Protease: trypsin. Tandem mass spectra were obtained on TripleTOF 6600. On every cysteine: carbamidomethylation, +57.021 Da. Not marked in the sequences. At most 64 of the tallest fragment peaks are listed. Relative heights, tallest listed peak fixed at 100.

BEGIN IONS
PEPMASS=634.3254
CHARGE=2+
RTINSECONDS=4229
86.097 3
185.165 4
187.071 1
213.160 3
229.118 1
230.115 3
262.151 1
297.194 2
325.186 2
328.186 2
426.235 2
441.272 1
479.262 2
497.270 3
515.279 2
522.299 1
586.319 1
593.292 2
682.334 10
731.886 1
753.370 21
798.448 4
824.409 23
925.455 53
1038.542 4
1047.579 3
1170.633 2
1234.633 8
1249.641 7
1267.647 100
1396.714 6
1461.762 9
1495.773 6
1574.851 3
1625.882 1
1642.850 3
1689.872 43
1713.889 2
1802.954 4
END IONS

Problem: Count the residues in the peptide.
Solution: Residues: 12.

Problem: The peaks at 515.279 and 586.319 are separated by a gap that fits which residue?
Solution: The spacing of 71.040 matches alanine (A), whose residue mass is 71.037.

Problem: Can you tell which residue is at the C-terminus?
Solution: Residue: arginine (R).

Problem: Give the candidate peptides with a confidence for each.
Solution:
1. AGTITAACFLSR (0.99)

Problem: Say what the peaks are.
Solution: 262.151: y2+ | 522.299: y4+ | 682.334: y5+ | 753.370: y6+ | 824.409: y7+ | 925.455: y8+ | 1038.542: y9+ | 230.115: b3+ | 515.279: b6+ | 586.319: b7+ | 325.186: b4-H2O+ | 426.235: b5-H2O+ | 497.270: b6-H2O+ | 1267.647: parent+ | 86.097: imm(L/I)
Likely interfering peptide: VLDIVQPTDKTVDALM[+15.9949]K [z=3] - 213.160: b2+ | 328.186: b3+ | 441.272: b4+ | 593.292: y5+ | 1234.633: y11+ | 1461.762: y13+ | 1574.851: y14+ | 1689.872: y15+ | 1802.954: y16+